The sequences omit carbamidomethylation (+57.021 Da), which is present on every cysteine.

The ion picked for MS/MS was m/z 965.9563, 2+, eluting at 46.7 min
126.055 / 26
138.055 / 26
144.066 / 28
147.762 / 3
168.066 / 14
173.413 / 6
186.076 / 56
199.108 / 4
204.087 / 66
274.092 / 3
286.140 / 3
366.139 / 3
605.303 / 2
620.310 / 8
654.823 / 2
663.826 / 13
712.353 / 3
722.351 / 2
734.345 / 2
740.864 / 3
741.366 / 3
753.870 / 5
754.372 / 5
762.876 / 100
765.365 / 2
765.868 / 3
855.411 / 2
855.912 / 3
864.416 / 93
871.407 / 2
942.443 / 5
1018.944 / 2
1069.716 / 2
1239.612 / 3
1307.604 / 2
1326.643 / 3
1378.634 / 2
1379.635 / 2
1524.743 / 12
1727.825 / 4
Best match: T(hexnac)PS(hexnac)PTVAHESNWAK
Est. probability: 0.35
Competing matches: n/a
Neutral mass: 1929.898 Da
What each peak is: y11^2 (620.310), y8 (942.443), y11 (1239.612), y12^2 isotope (765.868), y7 (871.407), y6 (734.345), y12^2 (765.365), y5 (605.303)

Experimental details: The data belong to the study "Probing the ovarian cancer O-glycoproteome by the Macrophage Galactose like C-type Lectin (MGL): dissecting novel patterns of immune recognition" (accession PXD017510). Organism of origin: Homo sapiens. The sample: strain: OVCAR-3; material: secretome (conditioned culture medium); genotype: COSMC knockout (SimpleCell); medium: RPMI 1640 with 10% fetal calf serum; health: ovarian cancer; extract: VVA lectin weak affinity chromatography Tn-glycopeptide enrichment. Digested with trypsin. MS instrument: Orbitrap Fusion | fragmentation: HCD.